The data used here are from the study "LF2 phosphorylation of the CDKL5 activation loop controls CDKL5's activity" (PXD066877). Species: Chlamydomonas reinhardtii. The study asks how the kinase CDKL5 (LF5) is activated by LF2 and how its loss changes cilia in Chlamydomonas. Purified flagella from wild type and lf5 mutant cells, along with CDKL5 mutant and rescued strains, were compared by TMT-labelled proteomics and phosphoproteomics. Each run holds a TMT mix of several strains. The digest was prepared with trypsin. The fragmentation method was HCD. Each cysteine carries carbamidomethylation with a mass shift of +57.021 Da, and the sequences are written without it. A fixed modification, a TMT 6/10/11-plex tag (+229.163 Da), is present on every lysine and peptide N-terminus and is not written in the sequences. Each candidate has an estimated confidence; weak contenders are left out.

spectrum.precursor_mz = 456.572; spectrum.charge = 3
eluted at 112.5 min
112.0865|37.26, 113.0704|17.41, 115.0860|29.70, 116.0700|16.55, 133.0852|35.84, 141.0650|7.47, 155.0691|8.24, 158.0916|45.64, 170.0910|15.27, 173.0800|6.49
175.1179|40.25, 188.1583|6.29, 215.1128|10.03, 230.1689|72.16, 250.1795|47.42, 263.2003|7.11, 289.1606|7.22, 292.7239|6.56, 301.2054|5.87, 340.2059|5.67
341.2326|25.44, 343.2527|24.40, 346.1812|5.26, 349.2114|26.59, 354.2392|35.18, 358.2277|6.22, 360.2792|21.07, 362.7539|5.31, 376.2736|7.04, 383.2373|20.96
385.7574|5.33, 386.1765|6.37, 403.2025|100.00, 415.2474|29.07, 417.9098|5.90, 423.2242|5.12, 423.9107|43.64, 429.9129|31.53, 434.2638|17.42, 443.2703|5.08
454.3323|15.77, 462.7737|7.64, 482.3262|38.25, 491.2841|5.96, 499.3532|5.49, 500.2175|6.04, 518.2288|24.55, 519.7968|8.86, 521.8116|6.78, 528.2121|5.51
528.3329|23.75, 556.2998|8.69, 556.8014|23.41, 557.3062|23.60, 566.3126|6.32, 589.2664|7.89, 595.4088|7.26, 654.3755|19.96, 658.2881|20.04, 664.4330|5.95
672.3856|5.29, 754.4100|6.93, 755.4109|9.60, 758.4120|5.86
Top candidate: LRIS[Phospho]ADGGGGR
Confidence: 99%
PTMs: phosphorylation on S4 | Elemental formula: C50[13C]4H96N18[15N]O20P | Theoretical neutral mass: 1366.6921 Da | Cleavages seen: 8 of 10 | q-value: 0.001 | Protein: Uncharacterized protein (CHLRE_10g443600v5, A0A2K3DAN4) | Order not shown by the fragments: I3-S4
Peak assignments:
ion	m/z
y5	403.2025
whole tag	230.1689
b2++	250.1795
y1-NH3	158.0916
p-H3PO4+++	423.9107
y1	175.1179
b2-NH3	482.3262
R-NH3 immonium	112.0865
b4-H3PO4++	341.2326
y6	518.2288
b1	343.2527
y8-H3PO4	658.2881
b6-H3PO4++	434.2638
y2-NH3	215.1128
b9-H3PO4++	519.7968
y7	589.2664
b7-H3PO4++	462.7737
b3-NH3	595.4088
y3	289.1606
y5-NH3	386.1765
y6-H2O	500.2175
b8-H3PO4++	491.2841
b2	499.3532
y4	346.1812